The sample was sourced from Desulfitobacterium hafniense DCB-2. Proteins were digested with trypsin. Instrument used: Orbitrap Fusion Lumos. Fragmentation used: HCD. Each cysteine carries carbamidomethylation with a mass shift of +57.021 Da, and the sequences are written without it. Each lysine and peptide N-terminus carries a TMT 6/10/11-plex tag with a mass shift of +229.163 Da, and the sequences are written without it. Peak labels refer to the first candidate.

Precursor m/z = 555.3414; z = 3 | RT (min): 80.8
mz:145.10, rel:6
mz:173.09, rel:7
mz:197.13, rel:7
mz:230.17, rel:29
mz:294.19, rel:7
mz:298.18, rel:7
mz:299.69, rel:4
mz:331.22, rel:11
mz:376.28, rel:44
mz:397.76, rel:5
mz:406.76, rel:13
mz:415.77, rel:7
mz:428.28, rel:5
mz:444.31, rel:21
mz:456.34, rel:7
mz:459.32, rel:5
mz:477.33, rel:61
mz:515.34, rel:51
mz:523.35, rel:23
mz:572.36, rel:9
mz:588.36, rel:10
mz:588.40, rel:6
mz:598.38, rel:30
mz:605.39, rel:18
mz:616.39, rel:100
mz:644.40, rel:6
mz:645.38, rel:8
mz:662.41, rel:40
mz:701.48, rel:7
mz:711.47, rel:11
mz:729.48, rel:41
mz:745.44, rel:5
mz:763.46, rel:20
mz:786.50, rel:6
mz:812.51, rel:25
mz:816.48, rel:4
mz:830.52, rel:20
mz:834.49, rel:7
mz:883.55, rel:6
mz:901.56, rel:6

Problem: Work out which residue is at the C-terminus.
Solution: Lysine, symbol K.

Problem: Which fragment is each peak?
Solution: 376.28 (y1 +K); 477.33 (y2 +T); 605.39 (y3 +Q); 662.41 (y4 +G); 763.46 (y5 +T); 834.49 (y6 +A); 331.22 (b1 +T); 444.31 (b2 +L); 515.34 (b3 +A); 616.39 (b4 +T); 729.48 (b5 +L); 830.52 (b6 +T); 901.56 (b7 +A); 459.32 (y2-H2O); 588.36 (y3-NH3); 294.19 (y3-H2O^2); 644.40 (y4-H2O); 645.38 (y4-NH3); 745.44 (y5-H2O); 816.48 (y6-H2O); 598.38 (b4-H2O); 711.47 (b5-H2O); 812.51 (b6-H2O); 883.55 (b7-H2O); 588.40 (a4); 701.48 (a5); 145.10 (int. AT-CO); 173.09 (int. AT); 230.17 (cleaved tag)

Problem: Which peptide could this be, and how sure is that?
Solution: TLATLTATGQTK
ID confidence: confident

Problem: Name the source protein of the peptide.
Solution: Acetylornithine aminotransferase (argD, B8FWV0), residues 144 to 155.

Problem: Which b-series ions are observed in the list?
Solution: b1, b2, b3, b4, b5, b6 and b7.

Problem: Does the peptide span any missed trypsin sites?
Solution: It has none.

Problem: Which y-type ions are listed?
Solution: y1, y2, y3, y4, y5 and y6.